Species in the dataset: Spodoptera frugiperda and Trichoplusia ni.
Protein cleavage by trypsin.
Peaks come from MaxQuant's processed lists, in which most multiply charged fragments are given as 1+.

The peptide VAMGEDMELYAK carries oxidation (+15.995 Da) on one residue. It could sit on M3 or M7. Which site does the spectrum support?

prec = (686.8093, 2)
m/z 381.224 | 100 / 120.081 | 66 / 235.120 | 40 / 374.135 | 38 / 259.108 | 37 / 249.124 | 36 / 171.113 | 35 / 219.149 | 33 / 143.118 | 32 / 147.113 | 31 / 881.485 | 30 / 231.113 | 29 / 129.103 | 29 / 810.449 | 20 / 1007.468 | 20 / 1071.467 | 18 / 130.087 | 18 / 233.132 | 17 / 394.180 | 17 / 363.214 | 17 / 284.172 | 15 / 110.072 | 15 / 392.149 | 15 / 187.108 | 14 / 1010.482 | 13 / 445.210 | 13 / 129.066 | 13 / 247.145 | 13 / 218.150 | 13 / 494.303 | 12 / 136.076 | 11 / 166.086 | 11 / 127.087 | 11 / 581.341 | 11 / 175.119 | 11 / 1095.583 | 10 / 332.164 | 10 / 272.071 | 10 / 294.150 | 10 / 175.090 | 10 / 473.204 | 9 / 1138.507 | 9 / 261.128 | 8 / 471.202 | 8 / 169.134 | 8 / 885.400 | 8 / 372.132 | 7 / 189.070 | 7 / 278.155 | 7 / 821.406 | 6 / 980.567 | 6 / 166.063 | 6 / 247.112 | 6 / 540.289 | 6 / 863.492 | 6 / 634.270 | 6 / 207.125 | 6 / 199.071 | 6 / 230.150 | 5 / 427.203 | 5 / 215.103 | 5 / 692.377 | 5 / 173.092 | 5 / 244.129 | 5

What is seen for y7 at 885.400 and y9 at 1071.467 fits M7 and does not fit M3. It sits on M7: VAMGEDM(+15.99)ELYAK.

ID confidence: very strong
Fragment assignments: {"y1": 147.113, "y2": 218.150, "y4": 494.303, "y7": 885.400, "y9": 1071.467, "b2": 171.113, "y1-H2O": 129.103, "y1-NH3": 130.087, "y7-CH4SO": 821.406, "y9-CH4SO": 1007.468, "y10-CH4SO": 1138.507, "a2": 143.118, "imm Y": 136.076}